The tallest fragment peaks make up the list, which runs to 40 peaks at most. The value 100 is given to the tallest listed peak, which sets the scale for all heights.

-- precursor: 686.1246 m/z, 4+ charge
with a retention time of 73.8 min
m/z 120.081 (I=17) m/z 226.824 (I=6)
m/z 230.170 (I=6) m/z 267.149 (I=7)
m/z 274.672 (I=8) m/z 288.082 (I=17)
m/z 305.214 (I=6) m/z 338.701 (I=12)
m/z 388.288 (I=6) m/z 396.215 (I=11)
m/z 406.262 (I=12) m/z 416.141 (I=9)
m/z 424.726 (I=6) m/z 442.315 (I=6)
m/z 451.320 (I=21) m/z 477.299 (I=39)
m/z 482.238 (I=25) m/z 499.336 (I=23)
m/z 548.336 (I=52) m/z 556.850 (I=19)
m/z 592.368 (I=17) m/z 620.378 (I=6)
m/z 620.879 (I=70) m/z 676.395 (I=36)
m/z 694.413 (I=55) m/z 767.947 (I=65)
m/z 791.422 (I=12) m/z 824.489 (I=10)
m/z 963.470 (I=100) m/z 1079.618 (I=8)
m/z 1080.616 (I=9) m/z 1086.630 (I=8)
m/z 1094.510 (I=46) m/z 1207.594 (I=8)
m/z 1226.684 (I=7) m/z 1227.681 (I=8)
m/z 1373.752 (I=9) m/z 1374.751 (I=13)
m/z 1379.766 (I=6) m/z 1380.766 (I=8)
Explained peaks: {"451.32": "y1+", "442.32": "y2++", "499.34": "y3++", "556.85": "y4++", "592.37": "y5++", "620.88": "y6++", "694.41": "y7++", "767.95": "y8++", "824.49": "y9++", "406.26": "b1+", "477.30": "b2+", "548.34": "b3+", "676.40": "b4+", "791.42": "b5+", "963.47": "b7+", "1094.51": "b8+", "1207.59": "b9+", "288.08": "int. DGD", "416.14": "int. QDGD", "120.08": "imm. F", "305.21": "whole tag"}
Proposed peptide: [TMTpro]-TAAQDGDMIFFGADNK[TMTpro]K[TMTpro]
Confidence in the match: very strong, 99%
Monoisotopic mass: 2740.4676 Da
Precursor mass error: +0.6 ppm
Intensity explained: 79%
Observed mass: 2740.469 Da
Order not fixed by the main ion series: G6-D7

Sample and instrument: The peptides result from digestion with trypsin. Mass spectrometer used: Orbitrap Fusion Lumos.